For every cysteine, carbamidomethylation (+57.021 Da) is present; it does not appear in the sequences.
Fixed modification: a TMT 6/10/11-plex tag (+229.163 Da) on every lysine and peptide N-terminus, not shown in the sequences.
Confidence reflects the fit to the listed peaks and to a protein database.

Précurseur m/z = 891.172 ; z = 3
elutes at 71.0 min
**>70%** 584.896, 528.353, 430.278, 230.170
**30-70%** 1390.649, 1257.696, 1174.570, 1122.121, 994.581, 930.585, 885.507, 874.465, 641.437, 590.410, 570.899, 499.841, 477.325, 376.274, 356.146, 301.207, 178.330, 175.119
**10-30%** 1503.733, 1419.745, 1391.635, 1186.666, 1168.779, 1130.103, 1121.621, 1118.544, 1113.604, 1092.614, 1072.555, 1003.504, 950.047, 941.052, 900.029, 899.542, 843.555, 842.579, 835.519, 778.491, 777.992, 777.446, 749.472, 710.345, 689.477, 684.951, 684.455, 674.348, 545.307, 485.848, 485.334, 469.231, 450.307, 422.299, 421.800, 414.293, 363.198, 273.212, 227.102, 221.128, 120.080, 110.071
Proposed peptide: AIAKGVGIISEGNETVEDIAAR
Reliability: 99%
Monoisotopic mass: 2670.4958 Da
Explained intensity: 58%
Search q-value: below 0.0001
Order not fixed by the main ion series: I19-A21
Annotation:
- y1, 175.119
- y4, 430.278
- y5, 545.307
- y6, 674.348
- y8, 874.465
- y9, 1003.504
- y11, 1174.570
- y13, 1390.649
- y14, 1503.733
- b1, 301.207
- b2, 414.293
- b3, 485.334
- b4, 842.579
- b4++, 421.800
- b5++, 450.307
- b6++, 499.841
- b7++, 528.353
- b8, 1168.779
- b8++, 584.896
- b9++, 641.437
- b10++, 684.951
- b11++, 749.472
- b12++, 777.992
- b14++, 899.542
- b15++, 950.047
- b18++, 1121.621
- b15-H2O++, 941.052
- a1, 273.212
- prec-NH3+++, 885.507
- intact tag, 230.170
- b12++ isotope, 778.491
- b18++ isotope, 1122.121

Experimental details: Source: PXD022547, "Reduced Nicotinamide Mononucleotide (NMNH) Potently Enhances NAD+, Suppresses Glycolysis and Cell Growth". The sample derives from Homo sapiens. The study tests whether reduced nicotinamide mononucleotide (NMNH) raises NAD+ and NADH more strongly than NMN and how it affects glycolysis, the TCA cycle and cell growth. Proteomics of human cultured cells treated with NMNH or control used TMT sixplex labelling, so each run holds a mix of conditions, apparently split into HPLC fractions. Sample details: material: cultured cells. Enzyme used for proteolysis: trypsin. Setup: Orbitrap Fusion Lumos, HCD.